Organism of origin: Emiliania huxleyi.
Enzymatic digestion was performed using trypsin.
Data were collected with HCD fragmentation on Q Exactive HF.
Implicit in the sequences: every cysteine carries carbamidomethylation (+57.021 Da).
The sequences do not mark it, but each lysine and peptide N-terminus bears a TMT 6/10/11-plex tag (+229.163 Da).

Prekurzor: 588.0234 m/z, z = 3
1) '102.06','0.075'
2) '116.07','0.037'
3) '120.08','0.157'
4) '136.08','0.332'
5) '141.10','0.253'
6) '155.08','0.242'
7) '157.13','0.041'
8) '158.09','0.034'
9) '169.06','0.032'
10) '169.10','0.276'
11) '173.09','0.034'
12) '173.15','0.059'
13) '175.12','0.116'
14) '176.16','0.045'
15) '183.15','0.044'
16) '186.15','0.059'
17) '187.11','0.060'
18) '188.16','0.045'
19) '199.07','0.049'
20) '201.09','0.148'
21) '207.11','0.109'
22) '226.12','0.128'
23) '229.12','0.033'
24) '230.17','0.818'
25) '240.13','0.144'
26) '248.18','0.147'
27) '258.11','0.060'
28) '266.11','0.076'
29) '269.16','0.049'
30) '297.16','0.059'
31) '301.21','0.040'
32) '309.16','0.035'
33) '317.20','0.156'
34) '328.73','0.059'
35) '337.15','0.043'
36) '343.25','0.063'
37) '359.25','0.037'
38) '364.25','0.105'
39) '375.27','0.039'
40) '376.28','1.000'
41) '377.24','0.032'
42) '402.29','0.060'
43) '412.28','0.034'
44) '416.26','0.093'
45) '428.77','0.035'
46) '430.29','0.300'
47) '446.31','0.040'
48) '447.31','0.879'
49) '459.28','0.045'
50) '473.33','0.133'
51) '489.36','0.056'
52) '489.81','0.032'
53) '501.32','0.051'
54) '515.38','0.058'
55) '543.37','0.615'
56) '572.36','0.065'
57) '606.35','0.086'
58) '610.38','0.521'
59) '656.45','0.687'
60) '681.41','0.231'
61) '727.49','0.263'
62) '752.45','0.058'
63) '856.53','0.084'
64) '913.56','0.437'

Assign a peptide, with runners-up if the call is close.
SLLLAEGPAAYAK 0.99

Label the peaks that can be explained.
376.28 = y(1), 447.31 = y(2), 610.38 = y(3), 681.41 = y(4), 752.45 = y(5), 317.20 = b(1), 430.29 = b(2), 543.37 = b(3), 656.45 = b(4), 727.49 = b(5), 856.53 = b(6), 913.56 = b(7), 359.25 = y(1)-NH3, 412.28 = b(2)-H2O, 402.29 = a(2), 515.38 = a(3), 141.10 = PA-CO internal, 155.08 = GP internal, 169.10 = PA internal, 173.09 = AE-CO internal, 201.09 = AE internal, 226.12 = GPA internal, 240.13 = PAA internal, 258.11 = AEG internal, 297.16 = GPAA internal, 102.06 = Imm-E, 136.08 = Imm-Y, 230.17 = whole tag

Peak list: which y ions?
y1, y2, y3, y4 and y5.

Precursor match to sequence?
Calc. m/z 588.0220, error +2.4 ppm.